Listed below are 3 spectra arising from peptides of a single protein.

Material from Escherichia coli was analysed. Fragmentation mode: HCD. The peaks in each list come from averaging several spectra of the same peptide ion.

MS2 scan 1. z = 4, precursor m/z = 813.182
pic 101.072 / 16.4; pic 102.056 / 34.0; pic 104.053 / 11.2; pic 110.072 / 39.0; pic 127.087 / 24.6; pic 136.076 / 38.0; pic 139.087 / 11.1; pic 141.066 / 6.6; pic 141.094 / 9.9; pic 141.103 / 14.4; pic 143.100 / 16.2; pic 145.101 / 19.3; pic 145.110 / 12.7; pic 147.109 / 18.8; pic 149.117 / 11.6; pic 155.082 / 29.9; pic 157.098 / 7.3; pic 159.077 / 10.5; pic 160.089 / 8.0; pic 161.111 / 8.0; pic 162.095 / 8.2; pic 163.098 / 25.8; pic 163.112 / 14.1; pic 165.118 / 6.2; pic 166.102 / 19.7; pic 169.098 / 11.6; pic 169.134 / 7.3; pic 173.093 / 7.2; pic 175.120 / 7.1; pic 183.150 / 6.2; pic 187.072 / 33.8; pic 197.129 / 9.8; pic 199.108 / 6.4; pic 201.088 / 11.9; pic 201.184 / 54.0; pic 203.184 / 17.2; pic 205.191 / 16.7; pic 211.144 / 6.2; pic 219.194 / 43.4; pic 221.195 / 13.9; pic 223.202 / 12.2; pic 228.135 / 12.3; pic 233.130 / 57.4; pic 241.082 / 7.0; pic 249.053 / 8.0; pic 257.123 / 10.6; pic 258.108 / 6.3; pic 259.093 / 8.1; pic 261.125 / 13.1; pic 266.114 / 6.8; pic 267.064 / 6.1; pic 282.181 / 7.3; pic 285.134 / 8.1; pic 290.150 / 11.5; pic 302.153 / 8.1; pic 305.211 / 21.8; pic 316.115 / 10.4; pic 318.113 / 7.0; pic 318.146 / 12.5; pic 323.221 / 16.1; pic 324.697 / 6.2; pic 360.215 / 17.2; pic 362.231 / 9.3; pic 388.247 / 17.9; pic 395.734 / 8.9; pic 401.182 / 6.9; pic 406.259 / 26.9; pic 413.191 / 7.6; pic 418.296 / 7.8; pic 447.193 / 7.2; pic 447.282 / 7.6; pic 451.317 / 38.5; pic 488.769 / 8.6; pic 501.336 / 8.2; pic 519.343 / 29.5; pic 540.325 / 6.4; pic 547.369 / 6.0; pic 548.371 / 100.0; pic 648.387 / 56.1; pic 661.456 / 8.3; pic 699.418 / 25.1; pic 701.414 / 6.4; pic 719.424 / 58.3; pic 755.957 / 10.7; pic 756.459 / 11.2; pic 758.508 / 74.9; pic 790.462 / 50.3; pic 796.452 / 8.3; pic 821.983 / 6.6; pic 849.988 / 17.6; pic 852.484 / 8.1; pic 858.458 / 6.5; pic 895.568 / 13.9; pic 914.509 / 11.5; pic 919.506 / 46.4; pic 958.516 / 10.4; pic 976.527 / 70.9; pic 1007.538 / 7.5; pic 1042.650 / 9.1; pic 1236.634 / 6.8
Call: (itraq8)-TIEAAEGPYGEEGMIVQQFHPLPK(itraq8), probability 99%
Peak identities:
- y2, 548.371
- y4, 758.508
- b7, 976.527
- b4, 719.424
- int. PY-CO, 233.130
- b3, 648.387
- b5, 790.462
- b6, 919.506
- immonium H, 110.072
- y1, 451.317
- immonium Y, 136.076
- immonium E, 102.056
- int. EG, 187.072
- int. GP, 155.082
- b2, 519.343
- b1, 406.259
- y9++, 699.418
- int. GP-CO, 127.087
- cleaved tag, 305.211
- y12++, 849.988
- immonium Q, 101.072
- y5, 895.568
- int. PY, 261.125
- int. GPY, 318.146
- int. VQ, 228.135
- int. EA, 201.088
- y13++, 914.509
- y10++ isotope, 756.459
- immonium M, 104.053
- y10++, 755.957
- int. QQ, 257.123
- int. EG-CO, 159.077
- int. GEE, 316.115
- b7-H2O, 958.516
- y3, 661.456
- b2-H2O, 501.336
- int. EE, 259.093
- int. FH, 285.134
- int. GMI, 302.153
- int. QFH, 413.191
- y15++, 1007.538
- int. EA-CO, 173.093
- int. EGPY, 447.193
- int. EE-H2O, 241.082
- int. EGM, 318.113
- b9, 1236.634
- b4-H2O, 701.414
- int. AEG, 258.108
- int. PL, 211.144
- int. PL-CO, 183.150

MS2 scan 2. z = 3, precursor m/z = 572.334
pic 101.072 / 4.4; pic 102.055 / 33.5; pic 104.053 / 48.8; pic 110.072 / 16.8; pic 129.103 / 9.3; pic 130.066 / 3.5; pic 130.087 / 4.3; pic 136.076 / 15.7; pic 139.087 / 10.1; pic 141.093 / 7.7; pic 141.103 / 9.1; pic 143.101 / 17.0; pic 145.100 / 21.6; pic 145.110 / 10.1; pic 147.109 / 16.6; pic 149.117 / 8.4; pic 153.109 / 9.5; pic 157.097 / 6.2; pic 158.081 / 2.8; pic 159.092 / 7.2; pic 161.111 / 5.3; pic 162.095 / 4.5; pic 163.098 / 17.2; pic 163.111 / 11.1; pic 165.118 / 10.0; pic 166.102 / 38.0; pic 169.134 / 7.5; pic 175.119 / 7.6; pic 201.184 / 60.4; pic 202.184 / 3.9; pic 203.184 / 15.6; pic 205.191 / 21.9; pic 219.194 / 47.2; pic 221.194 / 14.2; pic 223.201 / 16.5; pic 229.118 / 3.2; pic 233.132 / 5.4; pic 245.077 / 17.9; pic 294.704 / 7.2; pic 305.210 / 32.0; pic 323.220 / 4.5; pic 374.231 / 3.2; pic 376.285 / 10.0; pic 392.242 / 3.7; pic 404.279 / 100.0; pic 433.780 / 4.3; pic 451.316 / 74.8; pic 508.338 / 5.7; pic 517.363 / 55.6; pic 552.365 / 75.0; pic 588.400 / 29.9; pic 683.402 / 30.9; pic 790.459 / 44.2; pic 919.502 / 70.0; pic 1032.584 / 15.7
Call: (itraq8)-VIASDELMTK(itraq8), probability 99%
Peak identities:
- b1, 404.279
- y2, 552.365
- y1, 451.316
- b6, 919.502
- b2, 517.363
- immonium M, 104.053
- b5, 790.459
- immonium E, 102.055
- cleaved tag, 305.210
- y3, 683.402
- b3, 588.400
- int. DE, 245.077
- b7, 1032.584
- a1, 376.285

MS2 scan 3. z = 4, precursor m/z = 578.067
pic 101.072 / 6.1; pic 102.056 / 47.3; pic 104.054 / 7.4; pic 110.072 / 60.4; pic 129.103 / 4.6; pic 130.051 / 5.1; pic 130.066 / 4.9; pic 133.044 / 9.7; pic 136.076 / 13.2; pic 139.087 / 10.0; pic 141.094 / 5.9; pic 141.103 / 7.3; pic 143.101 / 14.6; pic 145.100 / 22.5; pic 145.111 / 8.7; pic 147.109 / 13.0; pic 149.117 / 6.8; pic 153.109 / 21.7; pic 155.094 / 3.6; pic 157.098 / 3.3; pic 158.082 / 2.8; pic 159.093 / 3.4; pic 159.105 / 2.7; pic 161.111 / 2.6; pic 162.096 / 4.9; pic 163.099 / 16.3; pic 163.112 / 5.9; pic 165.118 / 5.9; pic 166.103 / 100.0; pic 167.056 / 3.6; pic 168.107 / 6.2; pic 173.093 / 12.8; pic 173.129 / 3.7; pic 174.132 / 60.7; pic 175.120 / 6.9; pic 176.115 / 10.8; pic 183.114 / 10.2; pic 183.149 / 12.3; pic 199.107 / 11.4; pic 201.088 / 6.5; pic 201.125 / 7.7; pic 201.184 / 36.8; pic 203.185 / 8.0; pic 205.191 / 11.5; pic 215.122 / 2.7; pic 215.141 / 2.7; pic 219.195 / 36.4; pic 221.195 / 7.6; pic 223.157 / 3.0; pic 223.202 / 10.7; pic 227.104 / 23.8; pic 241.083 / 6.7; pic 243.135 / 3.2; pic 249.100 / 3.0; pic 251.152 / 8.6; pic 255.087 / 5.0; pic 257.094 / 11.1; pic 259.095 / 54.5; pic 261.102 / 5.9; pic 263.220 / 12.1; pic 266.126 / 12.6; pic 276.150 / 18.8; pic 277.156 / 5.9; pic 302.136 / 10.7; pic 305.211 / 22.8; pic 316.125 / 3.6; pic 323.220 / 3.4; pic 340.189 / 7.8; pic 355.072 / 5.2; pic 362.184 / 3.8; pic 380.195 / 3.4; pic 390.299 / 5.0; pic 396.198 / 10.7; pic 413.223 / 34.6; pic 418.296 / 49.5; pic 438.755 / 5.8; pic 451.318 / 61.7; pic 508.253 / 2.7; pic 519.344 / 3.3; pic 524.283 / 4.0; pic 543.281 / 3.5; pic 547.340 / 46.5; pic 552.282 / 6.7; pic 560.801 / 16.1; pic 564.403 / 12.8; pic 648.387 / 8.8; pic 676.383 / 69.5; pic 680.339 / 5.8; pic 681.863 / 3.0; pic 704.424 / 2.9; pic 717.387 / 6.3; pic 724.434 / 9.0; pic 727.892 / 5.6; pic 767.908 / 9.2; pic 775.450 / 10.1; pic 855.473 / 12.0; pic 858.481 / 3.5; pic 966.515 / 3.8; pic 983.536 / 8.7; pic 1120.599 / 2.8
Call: (itraq8)-LEEVTAELHQMC(cam)LK(itraq8), probability 99%
Peak identities:
- b3, 676.383
- y1, 451.318
- immonium H, 110.072
- b1, 418.296
- immonium E, 102.056
- b2, 547.340
- cleaved tag, 305.211
- y6++, 560.801
- y2, 564.403
- y4, 855.473
- int. TAE, 302.136
- b4, 775.450
- immonium C(cam), 133.044
- y10++, 767.908
- y3, 724.434
- a3, 648.387
- y5, 983.536
- immonium M, 104.054
- y6-NH3++, 552.282
- y9++, 717.387
- immonium Q, 101.072
- b10++, 727.892
- a1, 390.299
- int. ELH-H2O, 362.184
- y5-NH3, 966.515
- b5-H2O, 858.481
- int. ELH, 380.195
- a2, 519.344
- y8++, 681.863
- y6, 1120.599
- int. ELHQ, 508.253

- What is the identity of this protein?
  Putative acid--amine ligase YgiC (ygiC, P0ADT5).

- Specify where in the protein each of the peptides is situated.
  LEEVTAELHQMCLK (48-61), VIASDELMTK (66-75), TIEAAEGPYGEEGMIVQQFHPLPK (320-343).

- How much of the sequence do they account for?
  The covered part amounts to 48 of 386 residues (12%).